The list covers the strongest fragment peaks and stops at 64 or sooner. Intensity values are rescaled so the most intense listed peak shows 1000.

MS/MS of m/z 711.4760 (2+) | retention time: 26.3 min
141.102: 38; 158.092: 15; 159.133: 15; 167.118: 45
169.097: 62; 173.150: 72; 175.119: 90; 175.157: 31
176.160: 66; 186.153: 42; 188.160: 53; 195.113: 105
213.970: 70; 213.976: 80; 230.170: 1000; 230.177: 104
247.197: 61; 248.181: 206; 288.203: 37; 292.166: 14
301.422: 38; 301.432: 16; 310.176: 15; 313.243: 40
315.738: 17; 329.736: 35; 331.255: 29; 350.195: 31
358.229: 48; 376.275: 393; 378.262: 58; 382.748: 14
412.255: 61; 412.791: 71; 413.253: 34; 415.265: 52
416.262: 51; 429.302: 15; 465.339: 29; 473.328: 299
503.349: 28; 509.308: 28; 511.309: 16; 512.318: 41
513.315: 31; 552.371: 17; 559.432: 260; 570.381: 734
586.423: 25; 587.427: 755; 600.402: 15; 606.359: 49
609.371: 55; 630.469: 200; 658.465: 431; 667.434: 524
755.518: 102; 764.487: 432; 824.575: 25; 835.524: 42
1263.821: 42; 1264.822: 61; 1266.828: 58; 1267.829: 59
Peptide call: (+229.16)-K(+229.16)APPPPK(+229.16)
Posterior probability: 99%
Alternative assignments: none close
Mods: a TMT 6/10/11-plex tag on the N-terminus, a TMT 6/10/11-plex tag on K1 and a TMT 6/10/11-plex tag on K7
Molecular formula: C59[13C]12H119N12[15N]3O14
Calculated mass: 1420.9375 Da
Error: -0.0 ppm
Backbone bonds with an ion: 6 of 6
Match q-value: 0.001
Organism: Mus musculus
Ions assigned:
141.102  int(AP-CO)
167.118  int(PP-CO)
169.097  int(AP)
195.113  int(PP)
230.170  tag ion
292.166  int(PPP)
376.275  y1
382.748  y5²⁺
473.328  y2
552.371  y3-H2O
559.432  a1
570.381  y3
587.427  b1
630.469  a2
658.465  b2
667.434  y4
755.518  b3
764.487  y5
835.524  y6

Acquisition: Material from Mus musculus was analysed. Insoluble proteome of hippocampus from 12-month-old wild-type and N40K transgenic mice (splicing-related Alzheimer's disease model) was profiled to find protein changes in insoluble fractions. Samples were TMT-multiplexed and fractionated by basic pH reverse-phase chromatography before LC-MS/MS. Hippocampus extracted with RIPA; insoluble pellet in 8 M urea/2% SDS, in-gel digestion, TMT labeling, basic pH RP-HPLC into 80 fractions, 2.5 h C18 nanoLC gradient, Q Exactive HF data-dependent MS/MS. Conditions of this sample: run type: fraction series; material: hippocampus; time: 12 months of age; extract: RIPA-insoluble fraction (8 M urea, 2% SDS); tmt mix: wild type and N40K transgenic; fraction: 25. The protease here was trypsin. Spectra from Q Exactive HF, fragmentation method HCD.